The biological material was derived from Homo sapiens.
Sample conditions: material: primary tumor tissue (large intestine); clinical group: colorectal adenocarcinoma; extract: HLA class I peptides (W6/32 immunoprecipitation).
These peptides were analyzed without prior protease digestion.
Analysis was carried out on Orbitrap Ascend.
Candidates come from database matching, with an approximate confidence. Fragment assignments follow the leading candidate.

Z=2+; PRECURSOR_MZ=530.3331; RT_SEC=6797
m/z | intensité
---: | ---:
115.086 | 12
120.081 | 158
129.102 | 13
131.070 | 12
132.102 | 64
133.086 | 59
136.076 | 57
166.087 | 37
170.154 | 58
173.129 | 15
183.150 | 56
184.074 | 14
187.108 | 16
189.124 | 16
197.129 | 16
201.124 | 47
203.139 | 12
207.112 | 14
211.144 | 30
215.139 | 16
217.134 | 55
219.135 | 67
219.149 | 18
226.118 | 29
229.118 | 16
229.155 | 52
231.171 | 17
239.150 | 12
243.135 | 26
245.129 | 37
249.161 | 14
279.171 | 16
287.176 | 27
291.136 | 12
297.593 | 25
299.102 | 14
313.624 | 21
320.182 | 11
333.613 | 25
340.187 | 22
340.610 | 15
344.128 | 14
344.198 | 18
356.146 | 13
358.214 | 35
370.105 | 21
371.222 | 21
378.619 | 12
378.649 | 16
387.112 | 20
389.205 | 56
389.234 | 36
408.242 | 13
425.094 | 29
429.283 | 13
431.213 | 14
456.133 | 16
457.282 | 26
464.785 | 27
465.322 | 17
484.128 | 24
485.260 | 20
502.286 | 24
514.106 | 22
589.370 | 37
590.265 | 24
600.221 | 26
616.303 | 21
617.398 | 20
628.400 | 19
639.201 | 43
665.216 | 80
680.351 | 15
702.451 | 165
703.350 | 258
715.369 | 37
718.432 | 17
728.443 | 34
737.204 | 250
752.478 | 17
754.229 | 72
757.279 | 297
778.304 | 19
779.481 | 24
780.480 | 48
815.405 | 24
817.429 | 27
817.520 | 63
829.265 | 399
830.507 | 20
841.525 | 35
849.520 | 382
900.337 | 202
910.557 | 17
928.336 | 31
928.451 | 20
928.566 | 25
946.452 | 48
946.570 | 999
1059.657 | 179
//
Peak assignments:
- 132.10: y1
- 219.14: y2
- 320.18: y3
- 589.37: y5
- 702.45: y6
- 849.52: y7
- 946.57: y8
- 211.14: b2
- 358.21: b3
- 841.53: b7
- 928.57: b8
- 464.79: b8++
- 201.12: y2-H2O
- 910.56: b8-H2O
- 183.15: a2
- 1059.66: precursor
- 728.44: internal-PFLRIT
- 120.08: immonium F
Sequence: LPFLRITSL (0.99)
Modified residues: none | Monoisotopic mass: 1058.6488 Da | Error: +2.7 ppm | Backbone bonds with an ion: 7 of 8 | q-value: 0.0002 | Organism: Homo sapiens | Measured neutral mass: 1058.652 Da | Order taken from the database: R5-I6